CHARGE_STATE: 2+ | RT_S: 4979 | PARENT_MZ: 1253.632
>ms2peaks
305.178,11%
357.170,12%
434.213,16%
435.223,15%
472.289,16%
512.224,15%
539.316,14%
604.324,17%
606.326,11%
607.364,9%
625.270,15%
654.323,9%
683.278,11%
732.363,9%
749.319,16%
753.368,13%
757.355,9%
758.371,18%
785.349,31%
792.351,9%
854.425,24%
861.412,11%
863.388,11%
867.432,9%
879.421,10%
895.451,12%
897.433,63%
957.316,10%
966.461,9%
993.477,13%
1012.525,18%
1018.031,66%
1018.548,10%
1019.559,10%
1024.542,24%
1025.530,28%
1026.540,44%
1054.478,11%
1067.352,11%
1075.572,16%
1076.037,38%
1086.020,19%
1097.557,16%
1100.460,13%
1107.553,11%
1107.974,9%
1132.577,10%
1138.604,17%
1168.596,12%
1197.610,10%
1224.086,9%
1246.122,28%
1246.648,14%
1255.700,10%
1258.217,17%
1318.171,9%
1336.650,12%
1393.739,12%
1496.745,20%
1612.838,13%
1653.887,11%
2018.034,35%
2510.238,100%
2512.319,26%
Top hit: GGEIDPNTLISAWQGISYGIESAK
Confidence: 90%
Mods: none | Chemical formula: C111H172N28O38 | Matched intensity: 29% | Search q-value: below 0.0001 | Precursor neutral mass: 2505.249 Da
Matched peaks: 1018.031 [y19²⁺], 897.433 [b9], 2018.034 [y19-NH3], 1024.542 [y10], 854.425 [y8], 1496.745 [y14], 604.324 [y6], 1097.557 [b11], 993.477 [b10-NH3], 1168.596 [b12], 357.170 [b4], 1336.650 [b13-H2O], 305.178 [y3], 879.421 [b9-H2O]

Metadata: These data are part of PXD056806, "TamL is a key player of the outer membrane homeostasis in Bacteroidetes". Taxon: Flavobacterium johnsoniae. Experimental condition: medium: CYE medium. Digestion of the proteins employed trypsin. Data acquired on timsTOF Pro.